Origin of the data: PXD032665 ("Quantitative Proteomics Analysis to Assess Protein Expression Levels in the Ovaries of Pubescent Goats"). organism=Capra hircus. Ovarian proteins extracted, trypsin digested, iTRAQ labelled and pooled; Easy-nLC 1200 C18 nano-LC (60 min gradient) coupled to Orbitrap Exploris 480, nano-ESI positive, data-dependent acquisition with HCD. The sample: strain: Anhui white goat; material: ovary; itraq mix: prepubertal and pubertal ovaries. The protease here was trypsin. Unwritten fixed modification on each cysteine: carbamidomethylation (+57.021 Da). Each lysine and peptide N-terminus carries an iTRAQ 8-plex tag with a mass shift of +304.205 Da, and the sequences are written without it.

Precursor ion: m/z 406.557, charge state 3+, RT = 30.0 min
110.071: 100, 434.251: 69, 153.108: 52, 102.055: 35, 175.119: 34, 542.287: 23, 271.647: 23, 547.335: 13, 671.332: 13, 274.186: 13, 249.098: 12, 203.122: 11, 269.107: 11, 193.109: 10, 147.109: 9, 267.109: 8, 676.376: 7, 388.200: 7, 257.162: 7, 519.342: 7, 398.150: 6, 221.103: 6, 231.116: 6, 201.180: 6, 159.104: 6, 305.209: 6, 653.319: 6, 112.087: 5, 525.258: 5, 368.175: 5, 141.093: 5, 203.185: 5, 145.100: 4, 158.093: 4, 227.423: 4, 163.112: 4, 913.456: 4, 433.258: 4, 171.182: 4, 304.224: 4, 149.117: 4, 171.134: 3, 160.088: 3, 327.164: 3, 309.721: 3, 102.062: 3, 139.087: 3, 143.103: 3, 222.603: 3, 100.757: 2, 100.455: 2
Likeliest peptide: ELEHMVR
Probability correct: 0.95
Mods: only the fixed ones | Molecular formula: C45[13C]7H88N15[15N]O15S | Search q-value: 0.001
Assigned peaks: 110.071 = immonium H, 434.251 = b1, 102.055 = immonium E, 175.119 = y1, 542.287 = y4, 271.647 = y4(2+), 547.335 = b2, 671.332 = y5, 274.186 = y2, 249.098 = int EH-H2O, 203.122 = int MV-CO, 269.107 = int HM, 267.109 = int EH, 676.376 = b3, 388.200 = y3-NH3, 257.162 = y2-NH3, 519.342 = a2, 398.150 = int EHM, 231.116 = int MV, 653.319 = y5-H2O, 112.087 = immonium R-NH3, 525.258 = y4-NH3, 368.175 = int HMV, 158.093 = y1-NH3, 327.164 = y5-H2O(2+)